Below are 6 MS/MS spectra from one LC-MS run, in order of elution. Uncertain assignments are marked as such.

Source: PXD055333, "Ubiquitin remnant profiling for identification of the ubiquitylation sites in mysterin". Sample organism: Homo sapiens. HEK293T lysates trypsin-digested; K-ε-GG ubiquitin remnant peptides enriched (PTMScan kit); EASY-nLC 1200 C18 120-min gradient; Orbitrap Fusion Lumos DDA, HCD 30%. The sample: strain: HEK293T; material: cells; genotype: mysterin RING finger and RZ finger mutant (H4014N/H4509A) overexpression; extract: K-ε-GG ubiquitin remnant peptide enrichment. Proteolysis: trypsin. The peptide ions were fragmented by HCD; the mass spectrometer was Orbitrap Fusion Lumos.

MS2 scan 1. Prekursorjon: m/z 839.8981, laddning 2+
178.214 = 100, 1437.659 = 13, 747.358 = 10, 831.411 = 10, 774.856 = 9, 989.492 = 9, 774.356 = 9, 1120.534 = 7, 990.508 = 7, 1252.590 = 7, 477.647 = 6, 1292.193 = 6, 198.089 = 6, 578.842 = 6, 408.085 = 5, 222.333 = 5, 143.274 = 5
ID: LQGEMMK(gg)LSEENR
Match confidence: 90%
Alternatives: none found
Matched peaks:
- 1437.66: y11
- 747.36: y6
- 774.86: y12-NH3++
- 989.49: y7
- 774.36: y12-H2O++
- 1120.53: y8

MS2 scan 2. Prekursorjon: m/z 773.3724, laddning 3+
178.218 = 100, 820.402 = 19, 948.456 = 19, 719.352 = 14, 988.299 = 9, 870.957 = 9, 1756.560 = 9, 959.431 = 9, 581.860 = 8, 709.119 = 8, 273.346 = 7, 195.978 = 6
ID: NSSDAK(gg)LEPTNVQTVTC(cam)SPR
Match confidence: 60%
Alternatives: something unlisted - 40%
Matched peaks:
- 820.40: y7
- 948.46: y8
- 719.35: y6
- 959.43: b8

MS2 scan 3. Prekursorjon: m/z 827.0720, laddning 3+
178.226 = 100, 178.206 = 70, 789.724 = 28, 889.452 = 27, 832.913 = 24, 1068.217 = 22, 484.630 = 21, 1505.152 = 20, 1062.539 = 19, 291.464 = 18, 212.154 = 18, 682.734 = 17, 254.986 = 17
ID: SENEK(gg)LLTQMESEKENLQSK
Match confidence: 60%
Alternatives: something unlisted - 40%
Matched peaks:
- 889.45: y15++
- 832.91: y14++
- 1062.54: y9

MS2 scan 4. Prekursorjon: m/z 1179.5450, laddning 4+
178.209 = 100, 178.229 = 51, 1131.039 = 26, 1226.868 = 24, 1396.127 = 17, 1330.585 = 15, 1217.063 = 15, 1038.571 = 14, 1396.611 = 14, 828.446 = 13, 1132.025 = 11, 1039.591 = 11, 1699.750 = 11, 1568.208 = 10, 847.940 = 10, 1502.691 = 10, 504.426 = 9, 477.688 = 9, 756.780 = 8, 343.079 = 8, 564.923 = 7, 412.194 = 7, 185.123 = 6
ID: IEEK(gg)LTPLPEDNSMNVDQDGDPSDRMEVQEQEEDISSLIR
Match confidence: 60%
Alternatives: something unlisted - 40%
Matched peaks:
- 1131.04: y19++
- 1396.13: y24++
- 1217.06: y21++
- 1038.57: b8
- 828.45: b6
- 1568.21: y27++
- 1502.69: y26++

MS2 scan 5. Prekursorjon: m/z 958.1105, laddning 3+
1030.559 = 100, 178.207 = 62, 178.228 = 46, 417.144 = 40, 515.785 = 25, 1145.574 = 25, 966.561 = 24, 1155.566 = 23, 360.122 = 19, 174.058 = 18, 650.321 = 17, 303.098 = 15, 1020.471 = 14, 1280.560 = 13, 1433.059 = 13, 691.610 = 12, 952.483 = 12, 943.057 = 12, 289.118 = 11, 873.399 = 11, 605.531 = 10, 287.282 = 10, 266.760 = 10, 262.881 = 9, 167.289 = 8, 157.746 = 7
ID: (ac)-MEGGFGSDFGGSGSGK(gg)LDPGLIM(ox)EQVK
Match confidence: 90%
Alternatives: none found
Matched peaks:
- 1030.56: y9
- 417.14: b4
- 515.79: y9++
- 1145.57: y10
- 966.56: y9-CH4SO
- 360.12: b3
- 174.06: b1
- 650.32: y5
- 303.10: b2

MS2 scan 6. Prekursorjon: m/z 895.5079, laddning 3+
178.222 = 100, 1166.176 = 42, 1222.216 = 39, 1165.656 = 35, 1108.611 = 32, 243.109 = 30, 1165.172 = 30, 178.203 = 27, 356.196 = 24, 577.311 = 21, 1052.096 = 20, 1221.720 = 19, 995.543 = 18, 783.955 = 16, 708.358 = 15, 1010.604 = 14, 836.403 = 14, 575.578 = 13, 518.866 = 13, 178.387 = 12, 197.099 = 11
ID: NQLLNIFVRPSLVAVALQMTPGFR
Match confidence: 90%
Alternatives: none found
Matched peaks:
- 1222.22: y22++ 13C
- 1108.61: y20++
- 243.11: b2
- 1165.17: y21++
- 356.20: b3
- 577.31: y5
- 1221.72: y22++
- 708.36: y6
- 836.40: y7